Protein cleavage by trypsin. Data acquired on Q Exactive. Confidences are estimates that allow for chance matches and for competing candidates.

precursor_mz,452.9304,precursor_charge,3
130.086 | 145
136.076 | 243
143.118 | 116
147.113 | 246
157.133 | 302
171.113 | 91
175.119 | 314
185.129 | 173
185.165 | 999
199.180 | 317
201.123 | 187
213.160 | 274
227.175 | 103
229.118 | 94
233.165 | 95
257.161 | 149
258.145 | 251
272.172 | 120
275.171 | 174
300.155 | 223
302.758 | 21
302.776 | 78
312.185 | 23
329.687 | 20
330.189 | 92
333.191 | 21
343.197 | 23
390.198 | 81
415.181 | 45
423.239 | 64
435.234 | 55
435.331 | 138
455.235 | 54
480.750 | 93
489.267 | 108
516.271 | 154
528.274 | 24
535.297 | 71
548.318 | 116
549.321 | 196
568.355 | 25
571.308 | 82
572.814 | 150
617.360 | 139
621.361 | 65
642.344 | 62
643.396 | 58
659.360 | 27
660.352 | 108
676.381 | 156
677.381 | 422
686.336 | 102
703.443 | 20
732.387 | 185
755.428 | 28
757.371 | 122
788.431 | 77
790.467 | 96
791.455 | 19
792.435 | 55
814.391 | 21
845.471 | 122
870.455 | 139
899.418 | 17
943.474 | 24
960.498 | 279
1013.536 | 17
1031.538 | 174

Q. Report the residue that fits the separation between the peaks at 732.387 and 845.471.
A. Peak-to-peak difference 113.084; matches leucine or isoleucine (L/I), residue mass 113.084.

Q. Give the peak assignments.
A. 147.113 y1, 275.171 y2, 390.198 y3, 489.267 y4, 617.360 y5, 732.387 y6, 845.471 y7, 423.239 y7 2+, 960.498 y8, 480.750 y8 2+, 1031.538 y9, 516.271 y9 2+, 572.814 y10 2+, 213.160 b2, 130.086 y1-NH3, 257.161 y2-H2O, 258.145 y2-NH3, 943.474 y8-NH3, 185.165 a2, 157.133 LA-CO internal, 185.129 LA internal, 201.123 DL-CO internal, 229.118 DL internal, 300.155 LAD internal, 343.197 DKV internal, 415.181 ADLD internal

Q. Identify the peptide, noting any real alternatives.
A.
- LVLADLDKVDQK, confident

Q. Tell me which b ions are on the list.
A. b2.

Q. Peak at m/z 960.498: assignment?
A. Ion: y8. m/z: 960.498. Corresponds to the last 8 residues (DLDKVDQK), charge 1+.